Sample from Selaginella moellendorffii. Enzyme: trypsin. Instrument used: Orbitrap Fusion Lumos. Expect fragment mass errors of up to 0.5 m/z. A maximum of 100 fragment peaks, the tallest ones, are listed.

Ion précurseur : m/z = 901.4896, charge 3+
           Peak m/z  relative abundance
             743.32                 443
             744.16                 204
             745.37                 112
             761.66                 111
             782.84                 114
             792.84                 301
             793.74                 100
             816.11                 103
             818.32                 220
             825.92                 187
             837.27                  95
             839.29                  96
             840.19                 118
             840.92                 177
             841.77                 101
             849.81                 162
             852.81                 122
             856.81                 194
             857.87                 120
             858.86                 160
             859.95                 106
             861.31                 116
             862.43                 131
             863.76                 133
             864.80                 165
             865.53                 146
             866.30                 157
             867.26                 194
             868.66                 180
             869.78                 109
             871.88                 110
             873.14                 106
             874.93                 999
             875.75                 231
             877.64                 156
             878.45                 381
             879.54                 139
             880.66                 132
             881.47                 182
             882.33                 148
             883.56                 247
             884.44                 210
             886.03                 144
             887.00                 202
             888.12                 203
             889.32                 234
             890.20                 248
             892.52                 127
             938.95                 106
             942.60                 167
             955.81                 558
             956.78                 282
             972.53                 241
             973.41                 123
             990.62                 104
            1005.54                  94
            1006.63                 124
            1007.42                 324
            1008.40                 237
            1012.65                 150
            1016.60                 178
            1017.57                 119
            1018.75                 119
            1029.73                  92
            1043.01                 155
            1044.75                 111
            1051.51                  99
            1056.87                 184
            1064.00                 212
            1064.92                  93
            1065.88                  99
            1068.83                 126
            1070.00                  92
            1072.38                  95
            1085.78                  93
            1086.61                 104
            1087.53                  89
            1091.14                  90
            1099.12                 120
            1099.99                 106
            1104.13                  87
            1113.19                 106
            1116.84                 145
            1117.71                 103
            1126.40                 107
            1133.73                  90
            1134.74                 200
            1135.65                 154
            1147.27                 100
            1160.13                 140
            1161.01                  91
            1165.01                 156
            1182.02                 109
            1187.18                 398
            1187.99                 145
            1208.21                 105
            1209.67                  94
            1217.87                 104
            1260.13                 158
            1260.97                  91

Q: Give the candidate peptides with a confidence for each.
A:
1. ALAESFEEIKHHELLPIGPLFPSK (confident, 99%)

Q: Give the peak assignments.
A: 874.93 -> b15²⁺ | 955.81 -> y9 | 792.84 -> y14²⁺ | 956.78 -> y9 13C

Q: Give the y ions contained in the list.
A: y9 and y14.